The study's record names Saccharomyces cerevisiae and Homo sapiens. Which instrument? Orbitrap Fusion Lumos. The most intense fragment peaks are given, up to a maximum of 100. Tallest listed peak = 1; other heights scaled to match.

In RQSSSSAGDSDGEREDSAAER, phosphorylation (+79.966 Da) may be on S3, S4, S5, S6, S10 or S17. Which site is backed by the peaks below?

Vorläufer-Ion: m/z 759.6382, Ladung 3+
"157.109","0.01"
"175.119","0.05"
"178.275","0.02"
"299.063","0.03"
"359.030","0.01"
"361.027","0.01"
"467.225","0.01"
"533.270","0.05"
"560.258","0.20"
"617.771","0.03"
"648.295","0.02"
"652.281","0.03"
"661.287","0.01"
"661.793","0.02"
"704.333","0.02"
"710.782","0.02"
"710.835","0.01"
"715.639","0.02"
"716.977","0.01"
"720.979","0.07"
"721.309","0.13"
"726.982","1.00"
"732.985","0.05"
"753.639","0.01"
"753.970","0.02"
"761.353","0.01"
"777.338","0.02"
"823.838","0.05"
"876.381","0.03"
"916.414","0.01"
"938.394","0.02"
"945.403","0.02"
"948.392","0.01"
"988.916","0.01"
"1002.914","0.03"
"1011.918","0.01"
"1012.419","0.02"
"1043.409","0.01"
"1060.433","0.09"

The residue carrying it is S10: RQSSSSAGDS[+79.9663]DGEREDSAAER. Putting the modification on S10 matches b7 at 704.333, b8 at 761.353 and b9 at 876.381; putting it on S6 does not. The observation of b7 at 704.333, b8 at 761.353 and b9 at 876.381 is consistent with S10 and inconsistent with S5. It is S10, and not S4, that fits b7 at 704.333, b8 at 761.353 and b9 at 876.381.

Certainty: near certain, 98%
Interpreted peaks: 175.119 is y1, 533.270 is y5, 648.295 is y6, 777.338 is y7, 467.225 is y8++, 560.258 is y10++, 617.771 is y11++, 704.333 is b7, 761.353 is b8, 876.381 is b9, 157.109 is y1-H2O, 916.414 is y8-NH3, 652.281 is y12-H3PO4++, 1011.918 is y20-H3PO4++, 945.403 is b10-H3PO4, 1060.433 is b11-H3PO4, 823.838 is b16-H3PO4++, 938.394 is b19-H3PO4++, 1002.914 is b20-H3PO4++, 726.982 is p-H3PO4+++, 753.639 is p-H2O+++, 753.970 is p-NH3+++, 1012.419 is y20-H3PO4++ 13C